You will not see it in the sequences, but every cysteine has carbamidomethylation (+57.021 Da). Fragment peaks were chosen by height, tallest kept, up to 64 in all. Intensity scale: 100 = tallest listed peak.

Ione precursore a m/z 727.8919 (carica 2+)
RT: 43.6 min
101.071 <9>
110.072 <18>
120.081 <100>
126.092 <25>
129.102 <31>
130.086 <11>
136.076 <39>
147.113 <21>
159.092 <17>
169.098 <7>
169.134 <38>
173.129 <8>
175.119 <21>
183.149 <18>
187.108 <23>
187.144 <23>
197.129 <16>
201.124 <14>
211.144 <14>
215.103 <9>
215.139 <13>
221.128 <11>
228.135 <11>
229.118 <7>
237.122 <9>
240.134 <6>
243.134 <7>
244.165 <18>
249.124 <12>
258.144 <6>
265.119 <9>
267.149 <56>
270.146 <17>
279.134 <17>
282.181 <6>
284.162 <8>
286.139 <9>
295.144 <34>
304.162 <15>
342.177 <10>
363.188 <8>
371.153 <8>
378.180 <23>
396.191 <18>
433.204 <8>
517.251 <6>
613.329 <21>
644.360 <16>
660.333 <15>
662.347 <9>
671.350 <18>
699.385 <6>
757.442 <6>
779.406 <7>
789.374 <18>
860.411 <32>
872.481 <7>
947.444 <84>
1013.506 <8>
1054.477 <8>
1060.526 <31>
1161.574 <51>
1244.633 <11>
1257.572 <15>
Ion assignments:
* 147.11 = y1
* 363.19 = y3
* 644.36 = y6
* 757.44 = y7
* 872.48 = y8
* 1244.63 = y12
* 671.35 = y13^2
* 211.14 = b2
* 129.10 = y1-18
* 130.09 = y1-17
* 258.14 = y2-18
* 662.35 = y13-18^2
* 183.15 = a2
Ranking:
  LPGTDVDLPALSEK: good
Modifications: none; Monoisotopic mass: 1453.7664 Da; Mass error: +1.9 ppm; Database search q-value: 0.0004; Protein match: Pyruvate kinase 1 (CDC19, P00549); Protein positions: 181-194; Measured neutral mass: 1453.769 Da; Cleavage: one end was not made by the enzyme; Order not shown by the fragments: G3-V6, P9-L11, S12-E13

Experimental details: Taxon: Saccharomyces cerevisiae. Conditions of this sample: material: affinity-purified protein complexes from cell lysate; medium: YPD rich medium; time: grown to OD600 1.0; extract: anti-FLAG or IgG bead affinity purification, on-bead trypsin digest. The enzyme used for digestion was trypsin. The mass spectrometer used was Q Exactive HF, with HCD as the fragmentation method.